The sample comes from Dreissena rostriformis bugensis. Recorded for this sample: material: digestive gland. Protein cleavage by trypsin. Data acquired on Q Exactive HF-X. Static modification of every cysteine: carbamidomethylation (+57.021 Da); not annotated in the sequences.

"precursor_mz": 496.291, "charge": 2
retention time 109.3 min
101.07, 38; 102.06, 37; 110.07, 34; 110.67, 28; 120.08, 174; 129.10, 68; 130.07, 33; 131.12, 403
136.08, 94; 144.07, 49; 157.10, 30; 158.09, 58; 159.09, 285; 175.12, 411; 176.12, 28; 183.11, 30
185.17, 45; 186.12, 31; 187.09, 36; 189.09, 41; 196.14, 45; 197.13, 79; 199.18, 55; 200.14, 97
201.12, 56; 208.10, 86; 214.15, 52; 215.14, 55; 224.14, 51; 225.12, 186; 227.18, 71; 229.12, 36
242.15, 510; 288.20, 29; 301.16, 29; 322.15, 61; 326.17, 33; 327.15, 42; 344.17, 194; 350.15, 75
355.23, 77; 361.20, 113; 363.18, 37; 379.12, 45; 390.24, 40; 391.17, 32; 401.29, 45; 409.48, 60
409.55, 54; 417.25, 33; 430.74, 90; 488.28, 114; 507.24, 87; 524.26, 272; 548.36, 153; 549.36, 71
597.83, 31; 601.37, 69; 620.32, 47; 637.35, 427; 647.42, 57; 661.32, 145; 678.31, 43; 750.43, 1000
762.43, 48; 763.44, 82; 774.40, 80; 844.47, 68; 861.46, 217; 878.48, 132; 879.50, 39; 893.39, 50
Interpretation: LQLIYWR (99%)
Molecular formula: C49H74N12O10; Calculated mass: 990.5651 Da; Cleavages seen: 6 of 6; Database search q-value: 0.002; Neutral mass: 990.567 Da; Specificity: one end was not made by the enzyme; Order not shown by the fragments: none
Annotation:
175.12: y1
361.20: y2
524.26: y3
637.35: y4
750.43: y5
878.48: y6
242.15: b2
355.23: b3
158.09: y1-NH3
344.17: y2-NH3
507.24: y3-NH3
620.32: y4-NH3
861.46: y6-NH3
224.14: b2-H2O
225.12: b2-NH3
214.15: a2
199.18: internal LI-CO
227.18: internal LI
322.15: internal YW-CO
350.15: internal YW
390.24: internal LIY
101.07: imm. Q
136.08: imm. Y
159.09: imm. W
176.12: y1 isotope